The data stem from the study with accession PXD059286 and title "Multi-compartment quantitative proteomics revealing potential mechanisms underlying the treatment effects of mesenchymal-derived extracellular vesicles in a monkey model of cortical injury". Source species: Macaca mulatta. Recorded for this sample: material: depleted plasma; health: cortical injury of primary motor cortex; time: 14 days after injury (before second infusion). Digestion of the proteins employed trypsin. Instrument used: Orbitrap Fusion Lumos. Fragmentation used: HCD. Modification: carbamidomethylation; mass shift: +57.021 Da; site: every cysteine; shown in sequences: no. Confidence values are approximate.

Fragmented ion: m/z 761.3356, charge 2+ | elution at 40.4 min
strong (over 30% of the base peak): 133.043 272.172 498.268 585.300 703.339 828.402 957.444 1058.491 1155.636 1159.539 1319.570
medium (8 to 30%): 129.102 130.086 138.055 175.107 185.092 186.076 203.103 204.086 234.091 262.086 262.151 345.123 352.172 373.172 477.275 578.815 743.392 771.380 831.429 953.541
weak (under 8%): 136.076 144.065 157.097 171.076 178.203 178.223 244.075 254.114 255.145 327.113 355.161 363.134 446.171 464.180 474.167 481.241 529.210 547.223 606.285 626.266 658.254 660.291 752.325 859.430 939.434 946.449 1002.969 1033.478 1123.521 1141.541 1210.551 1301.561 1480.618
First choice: TTCTTEGWSPEPR, 99%
Monoisotopic mass: 1520.6566 Da
Error: +0.1 ppm
Bonds covered: 9 of 12
Species: Macaca mulatta
Measured neutral mass: 1520.657 Da
Stretches of unproven order: P10-E11, P12-R13
Identified fragments: 272.172 (y2+), 498.268 (y4+), 585.300 (y5+), 771.380 (y6+), 828.402 (y7+), 957.444 (y8+), 1058.491 (y9+), 1159.539 (y10+), 1319.570 (y11+), 660.291 (y11++), 203.103 (b2+), 363.134 (b3+), 464.180 (b4+), 255.145 (y2-NH3+), 481.241 (y4-NH3+), 939.434 (y8-H2O+), 1301.561 (y11-H2O+), 185.092 (b2-H2O+), 345.123 (b3-H2O+), 446.171 (b4-H2O+), 547.223 (b5-H2O+), 175.107 (a2+), 752.325 (precursor-H2O++), 234.091 (internal TC-CO), 244.075 (internal TC-H2O), 262.086 (internal TC), 133.043 (C(cam) immonium)
Probably co-isolated: KYTYNYEAESSSGVPGTADSR, 3+, precursor 761.35. Ions: 262.151 (y2+), 606.285 (y6+), 703.339 (y7+), 859.430 (y9+), 1480.618 (b13+)